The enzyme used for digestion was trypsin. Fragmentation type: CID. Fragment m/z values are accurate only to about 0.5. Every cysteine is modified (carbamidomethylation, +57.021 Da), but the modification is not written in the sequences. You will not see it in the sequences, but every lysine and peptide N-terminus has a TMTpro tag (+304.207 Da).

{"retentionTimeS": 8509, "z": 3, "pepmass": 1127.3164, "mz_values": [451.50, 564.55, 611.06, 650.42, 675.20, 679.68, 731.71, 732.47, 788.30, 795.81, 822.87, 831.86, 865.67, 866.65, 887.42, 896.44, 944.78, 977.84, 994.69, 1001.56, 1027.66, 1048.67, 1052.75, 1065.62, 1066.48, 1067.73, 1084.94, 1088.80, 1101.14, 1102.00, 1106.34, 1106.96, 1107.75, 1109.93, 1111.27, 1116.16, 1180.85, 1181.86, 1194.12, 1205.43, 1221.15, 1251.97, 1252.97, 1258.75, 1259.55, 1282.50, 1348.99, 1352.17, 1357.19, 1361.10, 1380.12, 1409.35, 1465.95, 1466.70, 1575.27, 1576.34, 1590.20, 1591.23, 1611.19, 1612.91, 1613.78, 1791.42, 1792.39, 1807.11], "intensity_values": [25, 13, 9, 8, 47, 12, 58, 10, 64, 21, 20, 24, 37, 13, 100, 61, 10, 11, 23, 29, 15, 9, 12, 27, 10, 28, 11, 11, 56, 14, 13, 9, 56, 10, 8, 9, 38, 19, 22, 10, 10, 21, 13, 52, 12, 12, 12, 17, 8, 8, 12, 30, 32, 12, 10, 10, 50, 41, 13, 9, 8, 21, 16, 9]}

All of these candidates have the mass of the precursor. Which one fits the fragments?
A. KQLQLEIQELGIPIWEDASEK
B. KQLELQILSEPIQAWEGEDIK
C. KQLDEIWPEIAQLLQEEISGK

The answer is KQLELQILSEPIQAWEGEDIK, option B.

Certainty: 99%
What each peak is: 451.50 y1; 564.55 y2; 679.68 y3; 865.67 y5; 994.69 y6; 1180.85 y7; 1251.97 y8; 1380.12 y9; 1590.20 y11; 795.81 y11++; 1107.75 b4; 611.06 b5++; 1348.99 b6; 675.20 b6++; 731.71 b7++; 1575.27 b8; 788.30 b8++; 831.86 b9++; 1791.42 b10; 896.44 b10++; 944.78 b11++; 1001.56 b12++; 1065.62 b13++; 1101.14 b14++; 1194.12 b15++; 887.42 b10-H2O++; 866.65 y5 M+1; 1181.86 y7 M+1; 1252.97 y8 M+1; 1576.34 b8 M+1; 1591.23 y11 M+1; 1792.39 b10 M+1